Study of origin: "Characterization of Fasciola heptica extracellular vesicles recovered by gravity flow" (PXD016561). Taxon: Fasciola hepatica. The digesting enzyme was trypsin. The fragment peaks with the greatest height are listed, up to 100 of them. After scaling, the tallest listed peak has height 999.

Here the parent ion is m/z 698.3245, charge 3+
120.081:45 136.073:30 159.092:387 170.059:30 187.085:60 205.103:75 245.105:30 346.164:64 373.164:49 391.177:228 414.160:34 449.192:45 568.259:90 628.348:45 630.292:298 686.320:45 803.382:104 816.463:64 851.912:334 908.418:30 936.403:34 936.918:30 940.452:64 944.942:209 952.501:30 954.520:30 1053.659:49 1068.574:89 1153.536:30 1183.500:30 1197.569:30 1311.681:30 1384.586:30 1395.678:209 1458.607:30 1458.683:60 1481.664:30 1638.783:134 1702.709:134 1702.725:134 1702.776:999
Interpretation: GFWPFM[+15.9949]NEDHGNQVLTGK
Confidence: 90%
Theoretical neutral mass: 2091.9473 Da | Bond coverage: 6 of 17 | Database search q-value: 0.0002 | From protein: Myoferlin (D915_000973, A0A4E0RXP6) | Species: Fasciola hepatica
Peaks accounted for:
120.081,F immonium
159.092,W immonium
187.085,b2-H2O
373.164,b3-H2O
391.177,b3
803.382,y14^2
816.463,y8
851.912,y15^2
936.403,b16-H2O^2
936.918,b16-NH3^2
944.942,y16^2
1197.569,y11
1384.586,b12-CH4SO
1458.683,y13
1702.776,y15